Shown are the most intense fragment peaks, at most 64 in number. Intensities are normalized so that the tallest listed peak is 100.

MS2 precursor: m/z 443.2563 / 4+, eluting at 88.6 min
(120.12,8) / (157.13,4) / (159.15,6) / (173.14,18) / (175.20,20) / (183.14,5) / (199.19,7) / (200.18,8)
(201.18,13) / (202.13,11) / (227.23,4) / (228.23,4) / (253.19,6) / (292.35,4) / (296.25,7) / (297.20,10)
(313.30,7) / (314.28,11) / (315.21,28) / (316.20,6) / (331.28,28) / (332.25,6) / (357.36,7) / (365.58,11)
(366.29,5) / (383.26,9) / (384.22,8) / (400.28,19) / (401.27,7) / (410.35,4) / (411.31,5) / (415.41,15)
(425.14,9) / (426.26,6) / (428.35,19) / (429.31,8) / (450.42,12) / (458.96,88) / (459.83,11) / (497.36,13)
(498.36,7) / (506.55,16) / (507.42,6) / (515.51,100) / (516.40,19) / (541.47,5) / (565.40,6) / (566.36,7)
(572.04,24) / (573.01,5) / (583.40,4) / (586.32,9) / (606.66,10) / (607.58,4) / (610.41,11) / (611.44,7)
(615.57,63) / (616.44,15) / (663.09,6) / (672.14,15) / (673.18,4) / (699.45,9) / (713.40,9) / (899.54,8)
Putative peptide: LSNLLSILSVFHDRR
Confidence: 0.99
Mods: none
Explained intensity: 64%
Backbone bonds with an ion: 11 of 14
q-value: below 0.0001
Source protein: Kinesin motor domain-containing protein (TGME49_267370, S8EYX5)
Position in protein: 528-542
Species: Toxoplasma gondii
Neutral mass: 1768.996 Da
Peak identities: 515.51 = y8(2+) | 458.96 = y7(2+) | 615.57 = y10(2+) | 331.28 = y2 | 315.21 = b3 | 572.04 = y9(2+) | 175.20 = y1 | 400.28 = a4 | 173.14 = a2 | 415.41 = y6(2+) | 672.14 = y11(2+) | 201.18 = b2 | 314.28 = y2-NH3 | 610.41 = b6-H2O | 297.20 = b3-H2O | 713.40 = y5-NH3 | 120.12 = immonium F | 899.54 = y7-NH3 | 313.30 = y2-H2O | 566.36 = y4-NH3 | 565.40 = y4-H2O | 541.47 = b5 | 183.14 = b2-H2O | 411.31 = b4-NH3 | 583.40 = y4 | 292.35 = y4(2+) | 410.35 = b4-H2O | 157.13 = y1-H2O

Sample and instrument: Organism of origin: Toxoplasma gondii. Proteins were subjected to digestion with trypsin. The instrument used was Orbitrap Eclipse. MS2 resolution: low (0.5 m/z tolerance).